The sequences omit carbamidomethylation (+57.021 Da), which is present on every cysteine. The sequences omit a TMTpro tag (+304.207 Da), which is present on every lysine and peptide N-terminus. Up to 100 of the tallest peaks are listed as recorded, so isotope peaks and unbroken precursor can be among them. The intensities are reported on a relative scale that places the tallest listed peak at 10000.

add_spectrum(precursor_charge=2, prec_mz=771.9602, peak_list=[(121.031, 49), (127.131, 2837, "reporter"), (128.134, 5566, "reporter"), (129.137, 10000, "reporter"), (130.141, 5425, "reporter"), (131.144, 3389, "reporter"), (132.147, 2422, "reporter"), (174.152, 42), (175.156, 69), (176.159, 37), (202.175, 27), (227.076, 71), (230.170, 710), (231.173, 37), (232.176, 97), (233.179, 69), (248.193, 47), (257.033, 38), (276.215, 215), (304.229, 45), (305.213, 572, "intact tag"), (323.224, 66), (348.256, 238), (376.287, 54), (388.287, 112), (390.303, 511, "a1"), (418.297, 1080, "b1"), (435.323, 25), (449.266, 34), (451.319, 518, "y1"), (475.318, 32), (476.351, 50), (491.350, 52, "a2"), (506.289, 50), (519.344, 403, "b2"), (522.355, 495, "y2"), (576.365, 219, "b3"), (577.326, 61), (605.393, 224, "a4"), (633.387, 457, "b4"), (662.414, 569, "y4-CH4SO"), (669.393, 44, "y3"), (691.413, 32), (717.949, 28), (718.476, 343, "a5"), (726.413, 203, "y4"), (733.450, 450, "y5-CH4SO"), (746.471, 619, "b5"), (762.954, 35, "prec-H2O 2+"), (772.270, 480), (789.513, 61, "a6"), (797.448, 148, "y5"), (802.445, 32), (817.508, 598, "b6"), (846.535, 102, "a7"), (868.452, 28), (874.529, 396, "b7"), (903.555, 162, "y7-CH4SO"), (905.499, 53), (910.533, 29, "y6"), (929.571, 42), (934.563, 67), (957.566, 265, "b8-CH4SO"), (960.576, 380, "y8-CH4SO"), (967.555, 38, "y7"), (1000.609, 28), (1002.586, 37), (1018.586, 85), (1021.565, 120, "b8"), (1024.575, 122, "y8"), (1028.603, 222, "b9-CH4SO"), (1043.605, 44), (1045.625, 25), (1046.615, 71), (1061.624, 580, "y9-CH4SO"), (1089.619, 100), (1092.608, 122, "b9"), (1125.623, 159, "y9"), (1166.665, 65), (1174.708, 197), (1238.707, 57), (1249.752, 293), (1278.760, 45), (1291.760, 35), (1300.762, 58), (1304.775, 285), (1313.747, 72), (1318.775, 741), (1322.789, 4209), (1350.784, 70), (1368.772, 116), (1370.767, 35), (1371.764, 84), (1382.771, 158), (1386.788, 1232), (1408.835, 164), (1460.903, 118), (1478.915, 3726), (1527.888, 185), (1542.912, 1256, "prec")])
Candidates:
1. LTGGLAGM(+15.99)AK | 99%
Mods: oxidation on M8
Molecular formula: C55[13C]14H121N13[15N]4O19S
Mass error: -2.5 ppm
Share of listed intensity explained: 73%
Backbone bonds with an ion: 9 of 9
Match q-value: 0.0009
Neutral mass: 1541.906 Da

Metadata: Peptides were produced with trypsin as the protease. These spectra were measured on Orbitrap Exploris 480. Charge deconvolution was applied to those fragments whose charge was readable.